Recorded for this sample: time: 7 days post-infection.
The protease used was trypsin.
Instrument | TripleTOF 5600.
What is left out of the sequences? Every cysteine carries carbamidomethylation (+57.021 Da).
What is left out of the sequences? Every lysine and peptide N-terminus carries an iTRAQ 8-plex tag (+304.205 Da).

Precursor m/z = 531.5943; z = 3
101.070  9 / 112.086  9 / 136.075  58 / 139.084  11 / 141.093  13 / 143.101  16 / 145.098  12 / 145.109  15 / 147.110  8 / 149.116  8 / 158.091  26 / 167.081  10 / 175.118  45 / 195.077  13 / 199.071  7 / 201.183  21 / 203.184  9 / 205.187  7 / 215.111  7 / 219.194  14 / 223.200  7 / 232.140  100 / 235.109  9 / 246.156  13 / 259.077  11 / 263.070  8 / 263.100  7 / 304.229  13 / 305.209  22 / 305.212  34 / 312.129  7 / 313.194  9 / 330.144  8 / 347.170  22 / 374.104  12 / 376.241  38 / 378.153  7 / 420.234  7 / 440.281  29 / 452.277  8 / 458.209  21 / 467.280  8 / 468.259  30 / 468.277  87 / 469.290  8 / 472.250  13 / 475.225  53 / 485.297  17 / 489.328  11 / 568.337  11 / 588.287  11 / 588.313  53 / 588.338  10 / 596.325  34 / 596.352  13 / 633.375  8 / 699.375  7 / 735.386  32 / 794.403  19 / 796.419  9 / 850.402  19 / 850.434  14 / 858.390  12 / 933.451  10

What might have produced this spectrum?
YQM[Oxidation]DFLQDGR
Probability: 0.99

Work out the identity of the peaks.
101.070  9 [imm Q] / 112.086  9 [imm R-NH3] / 136.075  58 [imm Y] / 139.084  11 [?] / 141.093  13 [?] / 143.101  16 [?] / 145.098  12 [?] / 145.109  15 [?] / 147.110  8 [?] / 149.116  8 [?] / 158.091  26 [y1-NH3] / 167.081  10 [?] / 175.118  45 [y1] / 195.077  13 [?] / 199.071  7 [?] / 201.183  21 [?] / 203.184  9 [?] / 205.187  7 [?] / 215.111  7 [y2-NH3] / 219.194  14 [?] / 223.200  7 [?] / 232.140  100 [y2] / 235.109  9 [int DF-CO] / 246.156  13 [?] / 259.077  11 [?] / 263.070  8 [int M[Oxidation]D] / 263.100  7 [int DF] / 304.229  13 [?] / 305.209  22 [?] / 305.212  34 [cleaved tag] / 312.129  7 [?] / 313.194  9 [?] / 330.144  8 [y3-NH3] / 347.170  22 [y3] / 374.104  12 [?] / 376.241  38 [?] / 378.153  7 [?] / 420.234  7 [?] / 440.281  29 [a1] / 452.277  8 [?] / 458.209  21 [?] / 467.280  8 [?] / 468.259  30 [?] / 468.277  87 [b1] / 469.290  8 [?] / 472.250  13 [?] / 475.225  53 [y4] / 485.297  17 [?] / 489.328  11 [?] / 568.337  11 [a2] / 588.287  11 [?] / 588.313  53 [y5] / 588.338  10 [?] / 596.325  34 [b2] / 596.352  13 [?] / 633.375  8 [?] / 699.375  7 [?] / 735.386  32 [y6] / 794.403  19 [?] / 796.419  9 [?] / 850.402  19 [y7] / 850.434  14 [?] / 858.390  12 [b4] / 933.451  10 [?]

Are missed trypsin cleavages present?
No missed cleavages.

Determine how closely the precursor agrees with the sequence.
+0.2 ppm, based on a calculated m/z of 531.5942.

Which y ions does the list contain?
y1, y2, y3, y4, y5, y6 and y7.